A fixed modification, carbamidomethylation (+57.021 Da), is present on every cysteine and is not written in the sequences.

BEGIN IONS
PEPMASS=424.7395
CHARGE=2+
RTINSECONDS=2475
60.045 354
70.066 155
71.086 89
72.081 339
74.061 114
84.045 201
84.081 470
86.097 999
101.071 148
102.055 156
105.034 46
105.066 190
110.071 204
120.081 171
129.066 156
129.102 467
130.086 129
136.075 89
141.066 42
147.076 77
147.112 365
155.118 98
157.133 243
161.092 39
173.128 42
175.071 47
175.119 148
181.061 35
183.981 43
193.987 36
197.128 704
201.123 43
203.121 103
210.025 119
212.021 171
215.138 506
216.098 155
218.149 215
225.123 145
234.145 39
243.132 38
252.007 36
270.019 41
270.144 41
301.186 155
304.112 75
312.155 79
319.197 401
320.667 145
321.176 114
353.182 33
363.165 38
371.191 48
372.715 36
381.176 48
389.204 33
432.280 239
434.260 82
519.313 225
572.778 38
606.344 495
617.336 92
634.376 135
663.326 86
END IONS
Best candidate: ELSSITAK
P(correct): 0.99
Other candidates: none in contention
Mods: none | Elemental formula: C36H65N9O14 | Bonds covered: 6 of 7 | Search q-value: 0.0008 | Residues whose order the peaks leave open: E1-L2
Annotation:
60.05: immonium S
74.06: immonium T
84.05: immonium E-H2O
84.08: immonium K-NH3
86.10: immonium L/I
102.06: a1+
129.10: y1-H2O+
130.09: y1-NH3+
147.11: y1+
201.12: y2-NH3+
215.14: a2+
218.15: y2+
225.12: b2-H2O+
243.13: b2+
301.19: y3-H2O+
312.16: b3-H2O+
319.20: y3+
389.20: internal SSIT
432.28: y4+
519.31: y5+
606.34: y6+

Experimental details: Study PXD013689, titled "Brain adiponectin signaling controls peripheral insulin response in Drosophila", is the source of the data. This sample is of Drosophila melanogaster origin. Co-immunoprecipitation mass spectrometry was used to find endogenous interactors of the Drosophila adiponectin receptor (AdipoR). Myc-tagged AdipoR was pulled down with anti-Myc beads from larvae that express it ubiquitously. Wild-type larvae and larvae expressing an unrelated Myc-tagged seven-pass membrane protein (Smo-myc) served as negative controls, and co-expression with human adiponectin served as a positive control, each in triplicate. Digestion was done with trypsin. Data were collected on Q Exactive.